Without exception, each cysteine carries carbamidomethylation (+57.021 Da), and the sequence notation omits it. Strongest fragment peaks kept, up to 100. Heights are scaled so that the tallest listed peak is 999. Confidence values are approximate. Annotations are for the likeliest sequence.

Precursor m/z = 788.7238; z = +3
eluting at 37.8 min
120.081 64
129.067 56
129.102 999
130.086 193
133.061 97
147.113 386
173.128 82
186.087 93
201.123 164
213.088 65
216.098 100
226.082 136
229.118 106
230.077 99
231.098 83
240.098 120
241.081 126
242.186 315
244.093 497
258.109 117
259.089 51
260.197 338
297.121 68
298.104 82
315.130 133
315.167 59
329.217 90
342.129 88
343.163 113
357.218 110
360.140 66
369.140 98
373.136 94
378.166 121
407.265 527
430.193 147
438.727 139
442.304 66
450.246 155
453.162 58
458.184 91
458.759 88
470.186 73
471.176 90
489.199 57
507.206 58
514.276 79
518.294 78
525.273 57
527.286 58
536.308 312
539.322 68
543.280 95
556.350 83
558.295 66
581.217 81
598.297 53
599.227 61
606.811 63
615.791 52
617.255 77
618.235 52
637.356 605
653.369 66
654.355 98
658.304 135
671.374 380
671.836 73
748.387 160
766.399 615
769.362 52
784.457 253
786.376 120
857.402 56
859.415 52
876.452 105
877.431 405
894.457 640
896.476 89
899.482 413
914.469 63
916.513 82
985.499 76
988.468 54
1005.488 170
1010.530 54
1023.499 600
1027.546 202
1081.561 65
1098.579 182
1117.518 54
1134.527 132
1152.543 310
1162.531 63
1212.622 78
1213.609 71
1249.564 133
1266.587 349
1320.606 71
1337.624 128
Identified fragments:
147.113: y(1)
260.197: y(2)
407.265: y(3)
536.308: y(4)
637.356: y(5)
766.399: y(6)
894.457: y(7)
1023.499: y(8)
1152.543: y(9)
1266.587: y(10)
1337.624: y(11)
242.186: b(2)
329.217: b(3)
442.304: b(4)
556.350: b(5)
671.374: b(6)
784.457: b(7)
899.482: b(8)
450.246: b(8)++
1027.546: b(9)
514.276: b(9)++
1098.579: b(10)
1212.622: b(11)
606.811: b(11)++
129.102: y(1)-H2O
130.086: y(1)-NH3
518.294: y(4)-H2O
748.387: y(6)-H2O
876.452: y(7)-H2O
877.431: y(7)-NH3
438.727: y(7)-H2O++
1005.488: y(8)-H2O
1134.527: y(9)-H2O
1249.564: y(10)-NH3
1320.606: y(11)-NH3
1117.518: y(19)-NH3++
539.322: b(5)-NH3
653.369: b(6)-H2O
1081.561: b(10)-NH3
598.297: b(11)-NH3++
173.128: internal-SL-CO
186.087: internal-AN
201.123: internal-SL
213.088: internal-ET-H2O
216.098: internal-DQ-CO
229.118: internal-DL
230.077: internal-ND
231.098: internal-ET
240.098: internal-EQ-H2O
244.093: internal-DQ
258.109: internal-EQ
315.130: internal-DQA
315.167: internal-SLN
342.129: internal-ETE-H2O
343.163: internal-LND
360.140: internal-ETE
373.136: internal-NEE
378.166: internal-TEF
430.193: internal-SLND
507.206: internal-ETEF
120.081: imm. F
Putative IDs:
  LKSLNDLDQANEEQETEFLK (prob. 99%)
Mods: none; Chemical formula: C101H162N26O39; Error: +0.1 ppm; Precursor neutral mass: 2363.150 Da; Stretches of unproven order: L1-K2

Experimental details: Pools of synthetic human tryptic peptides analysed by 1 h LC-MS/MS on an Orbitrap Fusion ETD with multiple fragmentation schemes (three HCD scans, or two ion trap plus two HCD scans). Sample conditions: run type: standard. Fragmentation: HCD. These are synthetic peptides, not a digest.